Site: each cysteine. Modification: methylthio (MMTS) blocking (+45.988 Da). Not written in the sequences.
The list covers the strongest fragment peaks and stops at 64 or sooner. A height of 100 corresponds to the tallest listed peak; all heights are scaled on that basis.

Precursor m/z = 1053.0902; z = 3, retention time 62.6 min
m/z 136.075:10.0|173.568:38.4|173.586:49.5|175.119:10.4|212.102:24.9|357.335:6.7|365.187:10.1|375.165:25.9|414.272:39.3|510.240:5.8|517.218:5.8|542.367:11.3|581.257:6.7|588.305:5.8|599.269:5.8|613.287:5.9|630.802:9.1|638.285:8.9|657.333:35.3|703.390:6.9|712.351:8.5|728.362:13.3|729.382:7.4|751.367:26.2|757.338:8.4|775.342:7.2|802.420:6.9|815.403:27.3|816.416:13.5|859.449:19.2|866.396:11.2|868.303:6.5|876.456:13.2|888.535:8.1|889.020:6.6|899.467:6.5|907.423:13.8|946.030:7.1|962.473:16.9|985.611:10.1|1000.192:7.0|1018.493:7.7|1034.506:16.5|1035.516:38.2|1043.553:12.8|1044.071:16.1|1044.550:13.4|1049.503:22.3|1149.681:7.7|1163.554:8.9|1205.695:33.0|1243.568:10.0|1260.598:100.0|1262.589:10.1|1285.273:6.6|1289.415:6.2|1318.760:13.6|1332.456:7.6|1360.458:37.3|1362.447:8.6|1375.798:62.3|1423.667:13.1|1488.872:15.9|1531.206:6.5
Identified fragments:
ion	m/z
y11	1260.598
b13	1360.458
y5	657.333
y7	815.403
internal PNY	375.165
y9	1049.503
y8	962.473
y12	1423.667
y1	175.119
y11-NH3	1243.568
imm Y	136.075
y11(2+)	630.802
y10	1163.554
a13	1332.456
b12	1289.415
Possible peptides:
#1 DGPMCMHDNQGGAPNYYPNSFSAPEQQR, 90%
Modifications: only the fixed ones
Elemental formula: C131H189N39O45S4
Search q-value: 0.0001
Protein: Catalase (Cat, P24270)
Protein positions: 389-416
Protein's organism: Mus musculus
Stretches of unproven order: D1-G12, P14-Y16, S22-A23, P24-Q27

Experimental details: Sample species: Mus musculus. The study compares the lacrimal gland proteome of a mouse model of Sjögren's disease and aqueous-deficient dry eye with wild-type control mice. Lacrimal glands from 38-week-old male NOD-derived NOR/LtJ mice and age- and sex-matched BALB/c controls were analysed by label-free quantitative proteomics. The protease used was trypsin. Spectra from Orbitrap Fusion ETD, fragmentation method HCD.